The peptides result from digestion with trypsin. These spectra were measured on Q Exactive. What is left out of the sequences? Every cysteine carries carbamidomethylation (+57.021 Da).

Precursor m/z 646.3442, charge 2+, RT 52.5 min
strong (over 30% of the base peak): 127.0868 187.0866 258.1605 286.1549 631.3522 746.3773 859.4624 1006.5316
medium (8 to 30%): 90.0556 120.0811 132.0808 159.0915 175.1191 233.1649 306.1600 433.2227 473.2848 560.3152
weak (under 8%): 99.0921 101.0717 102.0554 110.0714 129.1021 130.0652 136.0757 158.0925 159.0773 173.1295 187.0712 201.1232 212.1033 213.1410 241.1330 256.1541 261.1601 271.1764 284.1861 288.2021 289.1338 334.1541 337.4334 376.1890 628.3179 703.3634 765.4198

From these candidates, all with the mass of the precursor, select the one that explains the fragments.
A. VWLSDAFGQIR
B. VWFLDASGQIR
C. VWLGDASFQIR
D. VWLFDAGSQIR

B fits best.

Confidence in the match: 99%
Assigned peaks: 101.0717 = immonium Q; 120.0811 = immonium F; 158.0925 = y1-NH3; 159.0773 = int AS; 159.0915 = immonium W; 175.1191 = y1; 187.0712 = int DA; 233.1649 = int FL-CO; 258.1605 = a2; 261.1601 = int FL; 271.1764 = y2-NH3; 286.1549 = b2; 288.2021 = y2; 306.1600 = int WF-CO; 334.1541 = int WF; 376.1890 = int FLD; 433.2227 = b3; 473.2848 = y4; 560.3152 = y5; 631.3522 = y6; 746.3773 = y7; 859.4624 = y8; 1006.5316 = y9